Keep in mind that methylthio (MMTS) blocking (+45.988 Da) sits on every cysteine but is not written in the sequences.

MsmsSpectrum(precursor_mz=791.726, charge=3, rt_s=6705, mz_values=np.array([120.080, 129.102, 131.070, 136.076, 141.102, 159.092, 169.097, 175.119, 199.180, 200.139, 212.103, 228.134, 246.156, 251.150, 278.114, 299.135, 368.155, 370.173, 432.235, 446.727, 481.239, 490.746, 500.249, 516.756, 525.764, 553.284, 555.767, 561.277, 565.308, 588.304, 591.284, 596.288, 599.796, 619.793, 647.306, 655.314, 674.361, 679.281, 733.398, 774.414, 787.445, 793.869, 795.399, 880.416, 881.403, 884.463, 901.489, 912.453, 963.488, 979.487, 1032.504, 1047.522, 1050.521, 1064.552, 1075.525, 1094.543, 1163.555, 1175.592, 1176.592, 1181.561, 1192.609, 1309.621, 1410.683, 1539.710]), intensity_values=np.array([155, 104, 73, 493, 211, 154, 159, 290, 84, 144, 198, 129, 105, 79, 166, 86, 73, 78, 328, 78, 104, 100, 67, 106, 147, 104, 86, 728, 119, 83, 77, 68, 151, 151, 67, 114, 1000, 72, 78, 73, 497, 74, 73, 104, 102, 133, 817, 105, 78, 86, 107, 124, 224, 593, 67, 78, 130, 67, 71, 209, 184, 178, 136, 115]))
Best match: APNSILHTESMQYNLIEWAR (0.99)
Modifications: none
Elemental formula: C105H161N29O32S
Calculated monoisotopic mass: 2372.1583 Da
Matched intensity: 80%
Backbone bonds with an ion: 14 of 19
Order taken from the database: A1-P2, N3-S4, I5-H7, T8-E9
Peak identities:
175.119	y1
246.156	y2
432.235	y3
561.277	y4
674.361	y5
787.445	y6
901.489	y7
1064.552	y8
1192.609	y9
1410.683	y11
169.097	b2
370.173	b4
733.398	b7
963.488	b9
1050.521	b10
525.764	b10(2+)
1181.561	b11
591.284	b11(2+)
1309.621	b12
655.314	b12(2+)
793.869	b14(2+)
884.463	y7-NH3
1047.522	y8-NH3
1175.592	y9-NH3
880.416	y14-H2O(2+)
1032.504	b10-H2O
516.756	b10-H2O(2+)
1163.555	b11-H2O
141.102	a2
200.139	int(NL-CO)
212.103	int(PN)
228.134	int(NL)
251.150	int(LH)
278.114	int(YN)
299.135	int(PNS)
368.155	int(HTE)
481.239	int(LHTE)
500.249	int(IEWA)
136.076	immonium Y
159.092	immonium W
1176.592	y9-NH3 13C

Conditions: Material from Marchantia polymorpha was analysed. Digestion enzyme: trypsin. Mass spectrometer Orbitrap Exploris 480, fragmentation HCD.